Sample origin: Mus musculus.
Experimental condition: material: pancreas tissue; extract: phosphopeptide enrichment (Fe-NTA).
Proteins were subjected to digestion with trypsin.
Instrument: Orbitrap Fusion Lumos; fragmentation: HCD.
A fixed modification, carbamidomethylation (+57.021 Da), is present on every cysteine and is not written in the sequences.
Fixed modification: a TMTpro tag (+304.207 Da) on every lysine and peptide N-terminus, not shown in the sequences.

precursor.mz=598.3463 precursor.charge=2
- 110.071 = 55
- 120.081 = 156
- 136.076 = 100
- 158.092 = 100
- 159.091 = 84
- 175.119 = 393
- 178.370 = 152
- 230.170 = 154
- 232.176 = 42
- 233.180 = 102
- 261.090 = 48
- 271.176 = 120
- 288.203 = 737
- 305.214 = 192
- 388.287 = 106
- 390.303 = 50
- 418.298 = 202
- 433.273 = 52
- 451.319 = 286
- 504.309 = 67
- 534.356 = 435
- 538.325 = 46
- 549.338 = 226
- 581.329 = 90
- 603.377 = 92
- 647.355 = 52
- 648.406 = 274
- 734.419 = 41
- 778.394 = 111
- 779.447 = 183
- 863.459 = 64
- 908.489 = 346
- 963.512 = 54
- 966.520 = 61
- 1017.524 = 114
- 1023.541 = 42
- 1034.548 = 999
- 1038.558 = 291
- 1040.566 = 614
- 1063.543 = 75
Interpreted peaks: 175.12: y1 +R, 288.20: y2 +I, 647.36: y5 +VME, 778.39: y6 +M, 418.30: b1 +L, 549.34: b2 +M, 648.41: b3 +V, 779.45: b4 +M, 908.49: b5 +E, 158.09: y1-NH3, 271.18: y2-NH3, 390.30: a1, 305.21: whole tag
Putative peptide: LMVMEIR - very high
Theoretical neutral mass: 1194.6789 Da
Error: -0.7 ppm
Intensity explained: 40%
Cleavages seen: 6 of 6
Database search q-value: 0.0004
From protein: Proteasome activator complex subunit 1 (Psme1, P97371)
Location: 214-220